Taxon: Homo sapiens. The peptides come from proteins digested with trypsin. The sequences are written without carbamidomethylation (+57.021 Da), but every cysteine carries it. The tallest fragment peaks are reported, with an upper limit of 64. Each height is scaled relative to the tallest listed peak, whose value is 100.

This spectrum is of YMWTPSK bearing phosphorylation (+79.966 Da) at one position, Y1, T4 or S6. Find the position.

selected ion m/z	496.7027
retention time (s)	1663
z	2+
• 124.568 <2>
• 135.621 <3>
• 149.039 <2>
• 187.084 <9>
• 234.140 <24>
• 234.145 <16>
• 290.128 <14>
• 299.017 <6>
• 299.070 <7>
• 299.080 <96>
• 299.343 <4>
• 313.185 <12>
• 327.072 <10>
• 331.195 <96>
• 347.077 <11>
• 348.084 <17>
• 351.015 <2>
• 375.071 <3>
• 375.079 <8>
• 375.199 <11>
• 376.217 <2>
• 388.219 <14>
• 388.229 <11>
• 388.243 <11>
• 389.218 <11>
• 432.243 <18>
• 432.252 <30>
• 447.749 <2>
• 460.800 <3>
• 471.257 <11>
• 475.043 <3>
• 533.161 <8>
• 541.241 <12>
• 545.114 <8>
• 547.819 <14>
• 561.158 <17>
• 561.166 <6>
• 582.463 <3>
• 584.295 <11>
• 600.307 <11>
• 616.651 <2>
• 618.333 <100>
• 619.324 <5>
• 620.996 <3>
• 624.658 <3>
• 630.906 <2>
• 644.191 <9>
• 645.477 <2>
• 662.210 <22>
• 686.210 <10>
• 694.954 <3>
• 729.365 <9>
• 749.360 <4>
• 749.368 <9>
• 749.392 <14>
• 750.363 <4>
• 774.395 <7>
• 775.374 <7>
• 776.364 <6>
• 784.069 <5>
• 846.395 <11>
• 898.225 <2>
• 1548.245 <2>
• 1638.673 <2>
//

The modified residue is Y1: Y[Phospho]MWTPSK. Y1, not T4, is consistent with y4+ at 432.243, b3+ at 561.158 and y5+ at 618.333. Compatible with y3+ at 331.195, y5+ at 618.333 and b4+ at 662.210: Y1. Not compatible: S6.

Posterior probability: 99%
Ion assignments: 234.15 is y2+, 313.19 is y3-H2O+, 331.20 is y3+, 347.08 is a2+, 375.08 is b2+, 432.24 is y4+, 533.16 is a3+, 561.16 is b3+, 600.31 is y5-H2O+, 618.33 is y5+, 644.19 is b4-H2O+, 662.21 is b4+, 749.37 is y6+